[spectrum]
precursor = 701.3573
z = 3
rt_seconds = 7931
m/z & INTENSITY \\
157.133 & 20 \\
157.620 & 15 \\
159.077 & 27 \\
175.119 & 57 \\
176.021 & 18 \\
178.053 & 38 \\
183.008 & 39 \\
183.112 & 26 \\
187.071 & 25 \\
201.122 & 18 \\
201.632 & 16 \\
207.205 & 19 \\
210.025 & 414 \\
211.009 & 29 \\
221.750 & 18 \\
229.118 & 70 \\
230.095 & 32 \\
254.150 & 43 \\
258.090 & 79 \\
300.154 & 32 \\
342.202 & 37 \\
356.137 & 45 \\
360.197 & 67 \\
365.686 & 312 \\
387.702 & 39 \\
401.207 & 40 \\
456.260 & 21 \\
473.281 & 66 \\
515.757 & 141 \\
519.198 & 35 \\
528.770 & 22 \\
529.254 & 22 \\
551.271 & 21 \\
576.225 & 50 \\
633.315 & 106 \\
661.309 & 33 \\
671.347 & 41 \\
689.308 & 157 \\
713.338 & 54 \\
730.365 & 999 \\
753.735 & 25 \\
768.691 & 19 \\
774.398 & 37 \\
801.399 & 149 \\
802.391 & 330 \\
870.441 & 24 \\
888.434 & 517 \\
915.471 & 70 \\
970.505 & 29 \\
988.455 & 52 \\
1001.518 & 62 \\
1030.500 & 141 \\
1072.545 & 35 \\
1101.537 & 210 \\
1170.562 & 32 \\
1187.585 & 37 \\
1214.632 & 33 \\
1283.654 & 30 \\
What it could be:
1. MSHYGLLIDALSAPC(cam)LGQR (confidence 99%)
Modifications: carbamidomethylation on C15; Calculated monoisotopic mass: 2101.0449 Da; Bond coverage: 15 of 18; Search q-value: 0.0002; Precursor neutral mass: 2101.050 Da
Fragment annotation: 159.077 (internal-SA), 175.119 (y1), 183.112 (internal-LS-H2O), 187.071 (internal-DA), 201.122 (internal-LS), 229.118 (internal-ID), 230.095 (internal-PC(cam)-CO), 258.090 (internal-PC(cam)), 300.154 (internal-IDA), 342.202 (internal-LID), 356.137 (b3), 360.197 (y3), 365.686 (y6(2+)), 401.207 (y7(2+)), 456.260 (y4-NH3), 473.281 (y4), 515.757 (b9(2+)), 519.198 (b4), 551.271 (b10(2+)), 576.225 (b5), 633.315 (y5), 661.309 (a6), 689.308 (b6), 713.338 (y6-NH3), 730.365 (y6), 774.398 (a7), 801.399 (y7), 802.391 (b7), 888.434 (y8), 915.471 (b8), 1001.518 (y9), 1030.500 (b9), 1072.545 (y10), 1101.537 (b10), 1170.562 (y11-NH3), 1187.585 (y11), 1214.632 (b11), 1283.654 (b12-H2O)

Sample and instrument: Organisms in this study: Leishmania tarentolae and Trypanosoma cruzi cruzi. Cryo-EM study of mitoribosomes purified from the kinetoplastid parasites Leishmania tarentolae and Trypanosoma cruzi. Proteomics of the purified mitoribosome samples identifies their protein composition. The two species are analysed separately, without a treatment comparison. Enzymatic digestion was performed using trypsin. Acquired on Q Exactive.